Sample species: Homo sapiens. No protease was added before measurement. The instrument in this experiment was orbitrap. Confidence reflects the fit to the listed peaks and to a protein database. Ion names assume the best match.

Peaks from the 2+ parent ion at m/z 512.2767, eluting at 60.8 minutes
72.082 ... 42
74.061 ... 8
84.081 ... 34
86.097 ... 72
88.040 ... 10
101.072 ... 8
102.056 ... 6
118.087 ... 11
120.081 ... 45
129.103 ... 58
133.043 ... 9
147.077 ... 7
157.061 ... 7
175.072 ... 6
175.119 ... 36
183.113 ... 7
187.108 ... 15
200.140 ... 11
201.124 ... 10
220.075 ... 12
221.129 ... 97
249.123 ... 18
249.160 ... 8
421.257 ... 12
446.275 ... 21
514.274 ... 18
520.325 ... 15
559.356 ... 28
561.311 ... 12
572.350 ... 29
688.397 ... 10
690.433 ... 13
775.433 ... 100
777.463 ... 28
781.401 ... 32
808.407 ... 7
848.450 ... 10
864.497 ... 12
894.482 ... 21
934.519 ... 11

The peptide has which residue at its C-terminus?
R, that is, arginine.

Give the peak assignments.
74.061 [a1] | 86.097 [Imm-L/I] | 102.056 [Imm-E] | 120.081 [Imm-F] | 175.119 [y1] | 183.113 [internal-IS-18] | 201.124 [internal-IS] | 221.129 [a2] | 249.123 [b2] | 446.275 [y4] | 559.356 [y5] | 688.397 [y6] | 775.433 [y7]

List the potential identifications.
TFSEISALR [99%]